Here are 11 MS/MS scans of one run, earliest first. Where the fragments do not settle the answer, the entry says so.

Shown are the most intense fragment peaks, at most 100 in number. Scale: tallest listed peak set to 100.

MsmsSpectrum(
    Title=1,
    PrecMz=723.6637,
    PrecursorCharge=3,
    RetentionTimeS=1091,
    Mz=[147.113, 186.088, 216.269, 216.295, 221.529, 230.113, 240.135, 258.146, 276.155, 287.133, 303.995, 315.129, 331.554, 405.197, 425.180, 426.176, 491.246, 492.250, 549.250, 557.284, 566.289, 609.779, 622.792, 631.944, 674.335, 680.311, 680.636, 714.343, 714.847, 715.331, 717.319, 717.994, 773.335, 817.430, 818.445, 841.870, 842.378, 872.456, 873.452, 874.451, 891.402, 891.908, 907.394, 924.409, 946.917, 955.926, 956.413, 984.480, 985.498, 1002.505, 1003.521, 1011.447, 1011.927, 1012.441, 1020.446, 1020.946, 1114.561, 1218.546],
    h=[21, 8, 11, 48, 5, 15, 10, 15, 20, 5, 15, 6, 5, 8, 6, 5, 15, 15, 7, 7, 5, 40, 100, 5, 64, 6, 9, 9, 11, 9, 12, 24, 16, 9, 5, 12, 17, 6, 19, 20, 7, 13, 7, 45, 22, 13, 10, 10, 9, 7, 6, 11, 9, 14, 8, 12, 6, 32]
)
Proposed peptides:
* KEEVHGEDPVNRDEEEEK selected as M+1, 99%
Mods: none
Calculated monoisotopic mass: 2166.9665 Da
Share of listed intensity explained: 44%
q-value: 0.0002
From protein: GAGE domain-containing protein (A0A3Q1LUN0)
Organism: Bos taurus
Assigned peaks:
y1: 147.11
b2-18: 240.14
b2: 258.15
y2: 276.16
y3: 405.20
y10^2: 622.79
y11^2: 680.31
y17^3: 680.64
p-18^3: 717.32
y13^2: 773.34
y14^2: 841.87
y14^2 iso1: 842.38
y15^2: 891.40
y15^2 iso1: 891.91
b8: 924.41
b16^2: 946.92
y16^2: 955.93
b17^2: 1011.45
y17-17^2: 1011.93
y17^2: 1020.45
y17^2 iso1: 1020.95

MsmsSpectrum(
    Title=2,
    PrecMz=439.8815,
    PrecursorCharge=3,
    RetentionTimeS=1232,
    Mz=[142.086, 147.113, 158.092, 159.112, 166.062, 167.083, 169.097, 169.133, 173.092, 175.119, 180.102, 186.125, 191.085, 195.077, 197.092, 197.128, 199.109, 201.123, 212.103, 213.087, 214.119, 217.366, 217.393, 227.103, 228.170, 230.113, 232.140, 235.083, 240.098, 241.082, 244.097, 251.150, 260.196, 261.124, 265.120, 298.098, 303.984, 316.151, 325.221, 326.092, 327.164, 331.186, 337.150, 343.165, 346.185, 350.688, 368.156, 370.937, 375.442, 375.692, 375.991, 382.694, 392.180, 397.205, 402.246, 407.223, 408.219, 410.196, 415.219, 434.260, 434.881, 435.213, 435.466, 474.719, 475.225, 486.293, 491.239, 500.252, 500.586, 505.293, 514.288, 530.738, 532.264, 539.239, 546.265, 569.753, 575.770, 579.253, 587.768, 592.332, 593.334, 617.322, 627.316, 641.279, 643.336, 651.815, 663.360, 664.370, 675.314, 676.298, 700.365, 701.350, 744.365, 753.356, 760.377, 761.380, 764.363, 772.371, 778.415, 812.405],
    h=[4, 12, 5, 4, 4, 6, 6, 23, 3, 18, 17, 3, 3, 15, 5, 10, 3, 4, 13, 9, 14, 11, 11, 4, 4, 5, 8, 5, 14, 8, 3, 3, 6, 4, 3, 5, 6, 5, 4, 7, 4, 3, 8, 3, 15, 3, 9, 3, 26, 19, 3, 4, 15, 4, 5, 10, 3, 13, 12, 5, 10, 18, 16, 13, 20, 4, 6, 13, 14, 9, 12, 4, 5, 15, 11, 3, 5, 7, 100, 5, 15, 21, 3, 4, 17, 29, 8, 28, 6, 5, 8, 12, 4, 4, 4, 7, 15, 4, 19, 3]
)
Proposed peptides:
* K[Carboxymethyl]EVVEEAENGR, 75%
* none of these, 25%
Assigned peaks:
y1-17: 158.09
a1: 159.11
y1: 175.12
b3-18^2: 199.11
y2: 232.14
y5-17^2: 265.12
b2: 316.15
y3: 346.19
b3-18: 397.21
b3: 415.22
y4: 475.23
a4: 486.29
b4: 514.29
y5: 546.27
b5: 643.34
y6: 675.31
b6: 772.37

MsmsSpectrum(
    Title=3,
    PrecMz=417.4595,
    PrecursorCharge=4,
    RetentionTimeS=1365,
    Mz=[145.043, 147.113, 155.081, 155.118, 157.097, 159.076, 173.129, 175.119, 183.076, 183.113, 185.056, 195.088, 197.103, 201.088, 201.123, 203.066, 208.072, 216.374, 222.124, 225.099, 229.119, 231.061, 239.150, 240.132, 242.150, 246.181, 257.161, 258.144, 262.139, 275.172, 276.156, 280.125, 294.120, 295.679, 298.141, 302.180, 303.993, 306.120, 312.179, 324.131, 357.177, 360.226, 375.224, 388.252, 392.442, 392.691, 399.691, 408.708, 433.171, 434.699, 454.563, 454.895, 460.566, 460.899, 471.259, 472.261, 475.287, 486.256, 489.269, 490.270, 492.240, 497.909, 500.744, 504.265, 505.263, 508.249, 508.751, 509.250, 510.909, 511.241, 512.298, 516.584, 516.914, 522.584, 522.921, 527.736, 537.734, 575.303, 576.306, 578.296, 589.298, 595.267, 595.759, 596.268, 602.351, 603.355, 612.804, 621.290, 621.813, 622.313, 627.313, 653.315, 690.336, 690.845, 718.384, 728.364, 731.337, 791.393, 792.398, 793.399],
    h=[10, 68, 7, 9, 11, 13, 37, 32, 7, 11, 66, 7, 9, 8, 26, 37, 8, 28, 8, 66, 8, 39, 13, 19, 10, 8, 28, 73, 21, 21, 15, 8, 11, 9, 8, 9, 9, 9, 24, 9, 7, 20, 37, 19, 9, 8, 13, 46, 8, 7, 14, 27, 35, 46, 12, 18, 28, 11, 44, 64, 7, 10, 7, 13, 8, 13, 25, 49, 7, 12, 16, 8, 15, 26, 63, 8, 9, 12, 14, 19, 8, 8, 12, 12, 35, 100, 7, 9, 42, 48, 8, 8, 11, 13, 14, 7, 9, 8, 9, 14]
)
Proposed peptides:
* VGEHSGSRDLDSLHR selected as M+2, 99%
Mods: none
Calculated monoisotopic mass: 1663.8026 Da
Share of listed intensity explained: 23%
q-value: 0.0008
From protein: Thioredoxin domain-containing protein 5 (TXNDC5, A0A3Q1LUG9)
Organism: Bos taurus
Assigned peaks:
b2: 157.10
y1: 175.12
a3: 258.14
y2: 312.18
y12^3: 460.57
y12^3 iso1: 460.90
b10-17^2: 511.24
y4: 512.30
y14^3: 522.58
y14^3 iso1: 522.92
y10^2: 578.30
y11-18^2: 612.80
y11^2: 621.81
y11^2 iso1: 622.31
y5: 627.31
y12^2: 690.34

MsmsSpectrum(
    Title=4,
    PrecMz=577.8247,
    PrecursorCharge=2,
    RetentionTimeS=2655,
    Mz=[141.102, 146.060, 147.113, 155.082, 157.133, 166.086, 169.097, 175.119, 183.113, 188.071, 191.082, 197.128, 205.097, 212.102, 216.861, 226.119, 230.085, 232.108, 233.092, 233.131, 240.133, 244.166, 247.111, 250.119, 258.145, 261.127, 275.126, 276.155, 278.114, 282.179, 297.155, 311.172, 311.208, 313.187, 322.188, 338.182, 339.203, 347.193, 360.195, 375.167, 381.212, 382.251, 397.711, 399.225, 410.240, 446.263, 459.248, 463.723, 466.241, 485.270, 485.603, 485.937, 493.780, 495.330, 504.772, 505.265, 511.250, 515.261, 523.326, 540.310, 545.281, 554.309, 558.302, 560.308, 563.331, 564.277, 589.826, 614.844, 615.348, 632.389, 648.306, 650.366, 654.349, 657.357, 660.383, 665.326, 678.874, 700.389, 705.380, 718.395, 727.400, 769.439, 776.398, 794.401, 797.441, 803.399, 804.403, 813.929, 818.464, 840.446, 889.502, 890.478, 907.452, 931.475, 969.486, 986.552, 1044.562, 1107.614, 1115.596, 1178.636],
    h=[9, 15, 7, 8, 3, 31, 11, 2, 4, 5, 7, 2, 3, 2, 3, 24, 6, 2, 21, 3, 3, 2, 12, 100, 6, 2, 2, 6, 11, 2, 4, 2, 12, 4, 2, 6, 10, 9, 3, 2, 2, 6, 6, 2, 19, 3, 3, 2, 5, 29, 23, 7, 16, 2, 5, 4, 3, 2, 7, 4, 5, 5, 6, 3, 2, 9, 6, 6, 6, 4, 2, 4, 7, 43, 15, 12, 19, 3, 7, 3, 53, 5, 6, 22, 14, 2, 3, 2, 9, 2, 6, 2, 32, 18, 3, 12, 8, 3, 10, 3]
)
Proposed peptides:
* PAPALSIETQK, 80%
* none of these, 20%
Assigned peaks:
a2: 141.10
y1: 147.11
b2: 169.10
y2-17: 258.15
y9-17^2: 485.27
y9^2: 493.78
y4: 505.27
y6: 705.38
y7: 818.46
y8: 889.50
y9: 986.55

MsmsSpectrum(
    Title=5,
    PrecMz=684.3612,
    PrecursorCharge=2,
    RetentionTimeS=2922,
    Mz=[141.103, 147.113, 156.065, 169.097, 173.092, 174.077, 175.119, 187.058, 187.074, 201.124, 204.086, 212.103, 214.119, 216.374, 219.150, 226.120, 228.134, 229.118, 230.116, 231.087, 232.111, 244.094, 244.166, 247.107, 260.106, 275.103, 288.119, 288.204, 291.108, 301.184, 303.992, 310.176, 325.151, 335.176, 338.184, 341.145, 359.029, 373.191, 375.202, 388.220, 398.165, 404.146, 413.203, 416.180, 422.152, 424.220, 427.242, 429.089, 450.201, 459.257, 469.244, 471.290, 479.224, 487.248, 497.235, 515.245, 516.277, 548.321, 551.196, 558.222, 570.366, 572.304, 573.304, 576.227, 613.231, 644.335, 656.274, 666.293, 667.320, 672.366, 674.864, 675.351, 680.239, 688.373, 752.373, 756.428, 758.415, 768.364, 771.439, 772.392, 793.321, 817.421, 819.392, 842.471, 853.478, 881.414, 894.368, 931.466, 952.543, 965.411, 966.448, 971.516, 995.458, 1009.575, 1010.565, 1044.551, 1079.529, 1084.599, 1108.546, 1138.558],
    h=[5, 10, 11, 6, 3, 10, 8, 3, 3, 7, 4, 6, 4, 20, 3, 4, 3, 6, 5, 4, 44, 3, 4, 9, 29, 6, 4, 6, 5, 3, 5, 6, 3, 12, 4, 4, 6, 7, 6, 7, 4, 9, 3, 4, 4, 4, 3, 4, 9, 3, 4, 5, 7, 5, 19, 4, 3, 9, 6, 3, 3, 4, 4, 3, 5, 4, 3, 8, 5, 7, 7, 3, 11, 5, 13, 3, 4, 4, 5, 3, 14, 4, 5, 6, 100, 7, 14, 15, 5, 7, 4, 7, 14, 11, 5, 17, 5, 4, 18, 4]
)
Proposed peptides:
* GATEGVPGEVGLGPK, 99%
Mods: none
Calculated monoisotopic mass: 1366.7092 Da
Share of listed intensity explained: 27%
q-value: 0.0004
From protein: Procollagen C-endopeptidase enhancer (PCOLCE, A0AAA9S0R0)
Organism: Bos taurus
Assigned peaks:
y1: 147.11
b3-18: 212.10
internal GLG: 228.13
b3: 230.12
y2: 244.17
internal TEG: 288.12
y3: 301.18
b4-18: 341.15
b5-18: 398.17
b5: 416.18
y9^2: 427.24
y5: 471.29
a6: 487.25
b6-18: 497.24
b6: 515.25
y6: 570.37
p-18^2: 675.35
y8: 756.43
y9: 853.48
y10: 952.54
y11: 1009.58

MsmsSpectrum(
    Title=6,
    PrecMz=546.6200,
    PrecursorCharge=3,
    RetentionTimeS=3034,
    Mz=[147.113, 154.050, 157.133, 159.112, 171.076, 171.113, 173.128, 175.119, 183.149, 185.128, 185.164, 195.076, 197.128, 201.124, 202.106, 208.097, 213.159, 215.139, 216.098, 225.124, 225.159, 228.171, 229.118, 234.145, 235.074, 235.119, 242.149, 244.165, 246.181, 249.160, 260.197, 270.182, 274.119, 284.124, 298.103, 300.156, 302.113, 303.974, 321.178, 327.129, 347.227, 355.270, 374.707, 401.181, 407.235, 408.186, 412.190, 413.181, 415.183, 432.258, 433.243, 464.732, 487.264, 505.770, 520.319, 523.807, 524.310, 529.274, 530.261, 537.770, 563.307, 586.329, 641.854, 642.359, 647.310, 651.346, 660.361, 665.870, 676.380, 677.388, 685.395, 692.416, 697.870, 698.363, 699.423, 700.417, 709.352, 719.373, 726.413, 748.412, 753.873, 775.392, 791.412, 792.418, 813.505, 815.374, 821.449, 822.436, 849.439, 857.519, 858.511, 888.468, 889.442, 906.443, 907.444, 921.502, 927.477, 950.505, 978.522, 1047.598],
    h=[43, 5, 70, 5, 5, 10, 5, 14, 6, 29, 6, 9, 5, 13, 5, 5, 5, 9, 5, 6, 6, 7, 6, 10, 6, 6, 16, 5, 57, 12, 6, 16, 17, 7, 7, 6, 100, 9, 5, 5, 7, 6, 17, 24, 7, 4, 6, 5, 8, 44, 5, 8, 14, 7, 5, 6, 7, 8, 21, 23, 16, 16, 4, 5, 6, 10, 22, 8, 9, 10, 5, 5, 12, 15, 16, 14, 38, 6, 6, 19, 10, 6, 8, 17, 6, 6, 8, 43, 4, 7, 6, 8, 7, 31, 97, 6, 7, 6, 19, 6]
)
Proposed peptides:
* LQDTYKLDPDTISK selected as M+1, 85%
* none of these, 15%
Mods: none
Calculated monoisotopic mass: 1635.8356 Da
Share of listed intensity explained: 14%
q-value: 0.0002
From protein: procollagen-proline 4-dioxygenase (P4HA2, F1MJQ4)
Organism: Bos taurus
Assigned peaks:
y1: 147.11
b2-17: 225.12
y2: 234.15
b2: 242.15
y3: 347.23
b9-17^2: 529.27
b9^2: 537.77
y5: 563.31
y6: 660.36
y12^2: 698.36
y13-17^2: 753.87
y7: 775.39
y8: 888.47

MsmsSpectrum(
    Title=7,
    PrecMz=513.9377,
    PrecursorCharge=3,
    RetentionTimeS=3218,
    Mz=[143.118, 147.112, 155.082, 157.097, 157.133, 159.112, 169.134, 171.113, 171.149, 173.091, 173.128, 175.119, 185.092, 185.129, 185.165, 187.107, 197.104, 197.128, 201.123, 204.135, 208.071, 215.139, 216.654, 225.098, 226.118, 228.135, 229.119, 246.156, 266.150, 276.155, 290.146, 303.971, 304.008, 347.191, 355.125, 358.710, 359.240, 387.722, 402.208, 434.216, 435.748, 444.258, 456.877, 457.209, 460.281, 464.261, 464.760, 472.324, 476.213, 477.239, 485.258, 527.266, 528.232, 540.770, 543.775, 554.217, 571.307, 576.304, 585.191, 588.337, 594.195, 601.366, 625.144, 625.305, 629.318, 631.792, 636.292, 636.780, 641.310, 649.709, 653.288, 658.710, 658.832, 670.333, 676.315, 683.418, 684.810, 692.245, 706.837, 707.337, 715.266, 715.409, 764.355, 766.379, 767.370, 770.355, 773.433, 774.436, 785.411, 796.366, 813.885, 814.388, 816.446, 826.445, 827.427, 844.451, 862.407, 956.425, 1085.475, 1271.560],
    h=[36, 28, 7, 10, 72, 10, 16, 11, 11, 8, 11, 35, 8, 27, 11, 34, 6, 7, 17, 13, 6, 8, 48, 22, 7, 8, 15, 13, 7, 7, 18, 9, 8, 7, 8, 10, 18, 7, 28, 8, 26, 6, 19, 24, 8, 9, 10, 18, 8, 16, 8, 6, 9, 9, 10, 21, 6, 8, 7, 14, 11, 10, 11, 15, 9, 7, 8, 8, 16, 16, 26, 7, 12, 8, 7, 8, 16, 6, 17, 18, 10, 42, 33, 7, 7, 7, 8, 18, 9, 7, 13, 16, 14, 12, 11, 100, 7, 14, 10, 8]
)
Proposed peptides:
* SHEAEVLK[Carboxymethyl]QLAEK, 40%
* none of these, 60%
Assigned peaks:
y1: 147.11
a2: 197.10
b2: 225.10
y2: 276.16
y3: 347.19
y6^2: 387.72
y7-17^2: 435.75
y7^2: 444.26
y4: 460.28
b9^2: 540.77
b5: 554.22
y5-17: 571.31
y5: 588.34
b6: 653.29
b7: 766.38
y6: 774.44

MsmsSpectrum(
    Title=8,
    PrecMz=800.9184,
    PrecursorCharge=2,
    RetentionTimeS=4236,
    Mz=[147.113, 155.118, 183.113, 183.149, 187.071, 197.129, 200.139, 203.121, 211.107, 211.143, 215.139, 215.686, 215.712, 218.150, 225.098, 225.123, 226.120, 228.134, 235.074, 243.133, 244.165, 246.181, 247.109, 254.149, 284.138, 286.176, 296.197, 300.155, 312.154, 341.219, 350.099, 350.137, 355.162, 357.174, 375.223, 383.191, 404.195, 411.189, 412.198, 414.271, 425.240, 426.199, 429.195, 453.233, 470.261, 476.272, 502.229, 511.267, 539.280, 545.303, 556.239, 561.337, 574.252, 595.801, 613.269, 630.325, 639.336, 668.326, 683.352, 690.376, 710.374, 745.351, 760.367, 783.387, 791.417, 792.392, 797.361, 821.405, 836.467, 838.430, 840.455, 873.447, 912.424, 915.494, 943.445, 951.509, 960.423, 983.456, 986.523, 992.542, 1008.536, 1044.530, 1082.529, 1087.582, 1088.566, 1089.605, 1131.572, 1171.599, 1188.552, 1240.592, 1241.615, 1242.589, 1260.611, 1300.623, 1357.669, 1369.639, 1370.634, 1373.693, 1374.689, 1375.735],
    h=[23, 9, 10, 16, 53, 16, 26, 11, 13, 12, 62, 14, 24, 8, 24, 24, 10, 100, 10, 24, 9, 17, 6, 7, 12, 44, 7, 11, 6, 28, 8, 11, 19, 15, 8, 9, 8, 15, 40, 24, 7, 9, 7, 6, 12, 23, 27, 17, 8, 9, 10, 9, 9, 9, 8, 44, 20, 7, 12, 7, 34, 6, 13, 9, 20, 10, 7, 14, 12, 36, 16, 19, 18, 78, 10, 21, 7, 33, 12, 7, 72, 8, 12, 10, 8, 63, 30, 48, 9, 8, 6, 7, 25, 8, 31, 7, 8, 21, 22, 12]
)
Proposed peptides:
* INLESEPQEFKPIG, 99%
Mods: none
Calculated monoisotopic mass: 1599.8144 Da
Share of listed intensity explained: 32%
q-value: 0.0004
From protein: PDZ and LIM domain protein 3 (PDLIM3, Q3SYZ8)
Organism: Bos taurus
Assigned peaks:
a2: 200.14
b2-17: 211.11
b2: 228.13
y3: 286.18
b3: 341.22
internal EPQ: 355.16
internal NLE: 357.17
y4: 414.27
b4-17: 453.23
b4: 470.26
internal PQEF: 502.23
b5-18: 539.28
y5: 561.34
internal PQEFK: 630.33
b6-18: 668.33
y6: 690.38
b7: 783.39
y8: 915.49
y9: 1044.53
y10: 1131.57
y11-18: 1242.59
y11: 1260.61
y12: 1373.69
y12 iso1: 1374.69

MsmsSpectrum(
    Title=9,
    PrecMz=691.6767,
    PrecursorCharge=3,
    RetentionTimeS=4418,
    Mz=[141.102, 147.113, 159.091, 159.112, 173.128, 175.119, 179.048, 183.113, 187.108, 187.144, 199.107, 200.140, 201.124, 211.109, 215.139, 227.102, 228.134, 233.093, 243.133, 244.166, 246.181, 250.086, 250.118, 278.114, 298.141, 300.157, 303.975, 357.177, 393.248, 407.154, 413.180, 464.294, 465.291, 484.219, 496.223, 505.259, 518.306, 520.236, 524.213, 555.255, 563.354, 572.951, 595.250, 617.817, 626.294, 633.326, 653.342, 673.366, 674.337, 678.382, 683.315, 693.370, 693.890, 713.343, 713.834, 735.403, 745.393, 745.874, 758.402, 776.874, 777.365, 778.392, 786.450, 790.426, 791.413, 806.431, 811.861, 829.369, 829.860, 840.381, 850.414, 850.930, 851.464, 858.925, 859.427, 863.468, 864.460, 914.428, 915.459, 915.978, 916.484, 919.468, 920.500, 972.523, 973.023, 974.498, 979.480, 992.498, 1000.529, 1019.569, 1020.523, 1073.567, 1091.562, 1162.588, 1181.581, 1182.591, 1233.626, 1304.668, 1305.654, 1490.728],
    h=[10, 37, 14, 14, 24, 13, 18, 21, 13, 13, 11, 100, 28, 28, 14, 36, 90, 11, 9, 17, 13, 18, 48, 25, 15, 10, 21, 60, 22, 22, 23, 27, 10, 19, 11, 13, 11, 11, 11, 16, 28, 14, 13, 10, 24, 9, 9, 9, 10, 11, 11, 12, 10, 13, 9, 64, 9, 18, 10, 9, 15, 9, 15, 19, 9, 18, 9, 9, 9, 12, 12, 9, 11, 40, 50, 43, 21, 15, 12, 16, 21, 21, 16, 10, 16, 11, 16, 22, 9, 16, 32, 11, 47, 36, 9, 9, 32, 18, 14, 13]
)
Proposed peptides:
* NLEPEWAAAATEVK[Carboxymethyl]EQTK, 75%
* none of these, 25%
Assigned peaks:
y1: 147.11
W immonium: 159.09
a2: 200.14
b2-17: 211.11
b2: 228.13
b3: 357.18
internal PEW: 413.18
internal PEWA: 484.22
y4: 505.26
internal PEWAA: 555.26
y15^3: 572.95
internal PEWAAA: 626.29
y5-17: 674.34
y13^2: 745.87
y6: 790.43
b7: 840.38
y15-17^2: 850.41
y15^2: 858.93
y15^2 iso1: 859.43
y16-18^2: 914.43
y7: 919.47
y8: 1020.52
y9-18: 1073.57
y9: 1091.56
y10: 1162.59
y11: 1233.63
y12: 1304.67
y13: 1490.73

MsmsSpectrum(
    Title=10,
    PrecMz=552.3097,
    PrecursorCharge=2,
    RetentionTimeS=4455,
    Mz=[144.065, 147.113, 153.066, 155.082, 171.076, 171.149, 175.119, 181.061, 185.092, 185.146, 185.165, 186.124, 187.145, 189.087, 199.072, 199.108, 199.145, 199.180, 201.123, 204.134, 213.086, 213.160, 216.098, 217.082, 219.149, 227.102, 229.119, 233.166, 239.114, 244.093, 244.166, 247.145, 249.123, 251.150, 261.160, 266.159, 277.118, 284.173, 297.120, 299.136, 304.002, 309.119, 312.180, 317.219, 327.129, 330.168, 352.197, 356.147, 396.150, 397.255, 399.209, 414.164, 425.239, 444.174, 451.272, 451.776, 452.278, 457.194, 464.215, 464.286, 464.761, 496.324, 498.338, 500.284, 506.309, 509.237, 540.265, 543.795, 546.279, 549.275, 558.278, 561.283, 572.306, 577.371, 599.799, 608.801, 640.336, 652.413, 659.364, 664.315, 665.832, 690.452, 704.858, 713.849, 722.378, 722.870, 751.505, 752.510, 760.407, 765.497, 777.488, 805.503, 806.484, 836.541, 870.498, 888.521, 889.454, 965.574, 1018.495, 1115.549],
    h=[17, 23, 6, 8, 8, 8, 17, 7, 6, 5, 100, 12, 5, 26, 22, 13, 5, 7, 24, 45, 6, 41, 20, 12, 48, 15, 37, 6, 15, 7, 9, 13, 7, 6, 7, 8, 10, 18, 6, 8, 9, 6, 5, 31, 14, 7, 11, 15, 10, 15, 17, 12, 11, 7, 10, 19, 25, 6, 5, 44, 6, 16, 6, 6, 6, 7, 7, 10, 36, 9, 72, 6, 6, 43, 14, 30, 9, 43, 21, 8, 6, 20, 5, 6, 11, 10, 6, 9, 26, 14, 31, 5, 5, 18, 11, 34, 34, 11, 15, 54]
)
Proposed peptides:
* DT[Dehydrated]QSIIFLGK, 55%
* D[Dehydrated]TQSIIFLGK, 35%
The site of the modification is ambiguous.
Assigned peaks (best match):
y1: 147.11
a2: 171.08
b2-18: 181.06
y2-18: 186.12
b2: 199.07
y2: 204.13
a3: 299.14
b3-18: 309.12
y3: 317.22
b3: 327.13
b4-18: 396.15
b4: 414.16
y4: 464.29
b5-18: 509.24
p-17^2: 543.80
y5: 577.37
b6: 640.34
y6: 690.45
y7: 777.49
y8-17: 888.52

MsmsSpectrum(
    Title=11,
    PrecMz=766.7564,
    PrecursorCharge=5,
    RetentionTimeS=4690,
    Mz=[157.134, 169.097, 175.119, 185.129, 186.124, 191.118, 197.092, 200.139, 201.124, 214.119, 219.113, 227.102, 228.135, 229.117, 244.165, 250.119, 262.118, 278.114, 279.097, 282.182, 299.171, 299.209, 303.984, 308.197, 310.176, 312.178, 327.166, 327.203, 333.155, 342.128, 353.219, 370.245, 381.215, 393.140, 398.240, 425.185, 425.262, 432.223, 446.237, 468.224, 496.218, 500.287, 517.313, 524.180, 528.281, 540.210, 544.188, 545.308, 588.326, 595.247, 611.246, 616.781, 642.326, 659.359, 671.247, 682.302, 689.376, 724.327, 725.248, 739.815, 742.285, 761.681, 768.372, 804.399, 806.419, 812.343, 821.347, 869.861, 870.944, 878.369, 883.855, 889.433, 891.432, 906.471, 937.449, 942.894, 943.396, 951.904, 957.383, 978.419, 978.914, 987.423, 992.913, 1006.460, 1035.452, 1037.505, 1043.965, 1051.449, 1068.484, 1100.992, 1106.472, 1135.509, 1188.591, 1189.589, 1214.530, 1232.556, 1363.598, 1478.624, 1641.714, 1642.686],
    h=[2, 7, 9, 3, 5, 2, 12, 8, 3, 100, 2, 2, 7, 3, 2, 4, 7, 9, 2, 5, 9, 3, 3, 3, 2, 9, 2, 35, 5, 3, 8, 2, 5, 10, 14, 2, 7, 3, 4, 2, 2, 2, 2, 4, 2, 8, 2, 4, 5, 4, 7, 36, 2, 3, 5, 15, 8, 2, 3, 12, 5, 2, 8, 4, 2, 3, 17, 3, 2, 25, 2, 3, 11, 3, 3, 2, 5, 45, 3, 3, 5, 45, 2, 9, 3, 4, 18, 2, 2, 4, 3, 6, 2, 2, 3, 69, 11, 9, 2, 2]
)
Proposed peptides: unassigned

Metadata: The sample analysed here came from Bos taurus. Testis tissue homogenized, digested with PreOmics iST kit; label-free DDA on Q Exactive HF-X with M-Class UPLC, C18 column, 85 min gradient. Experimental condition: material: testes parenchyma. Enzymatic digestion was performed using trypsin. For these spectra the fragmentation method was HCD.